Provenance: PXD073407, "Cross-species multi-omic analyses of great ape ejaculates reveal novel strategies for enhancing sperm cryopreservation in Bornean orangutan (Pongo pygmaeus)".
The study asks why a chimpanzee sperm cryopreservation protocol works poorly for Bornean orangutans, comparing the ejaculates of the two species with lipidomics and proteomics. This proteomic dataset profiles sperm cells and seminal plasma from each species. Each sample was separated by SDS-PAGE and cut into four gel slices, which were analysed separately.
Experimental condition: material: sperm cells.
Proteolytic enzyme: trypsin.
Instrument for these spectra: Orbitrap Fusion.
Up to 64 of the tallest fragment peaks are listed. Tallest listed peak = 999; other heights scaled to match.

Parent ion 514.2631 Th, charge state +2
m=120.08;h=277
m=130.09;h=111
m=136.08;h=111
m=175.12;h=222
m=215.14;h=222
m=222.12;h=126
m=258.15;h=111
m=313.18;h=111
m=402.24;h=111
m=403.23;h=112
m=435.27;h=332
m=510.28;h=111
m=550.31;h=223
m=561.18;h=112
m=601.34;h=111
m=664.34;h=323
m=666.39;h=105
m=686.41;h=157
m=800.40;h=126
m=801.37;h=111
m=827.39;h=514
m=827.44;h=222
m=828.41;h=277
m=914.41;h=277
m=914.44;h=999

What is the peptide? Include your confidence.
- ISYNDFLR 99%

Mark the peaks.
- y1, 175.12
- y3, 435.27
- y4, 550.31
- y5, 664.34
- y6, 827.39
- y7, 914.44

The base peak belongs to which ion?
Identity of m/z 914.44: y7 - the last 7 residues (SYNDFLR), charge 1+.

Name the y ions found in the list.
y1, y3, y4, y5, y6 and y7.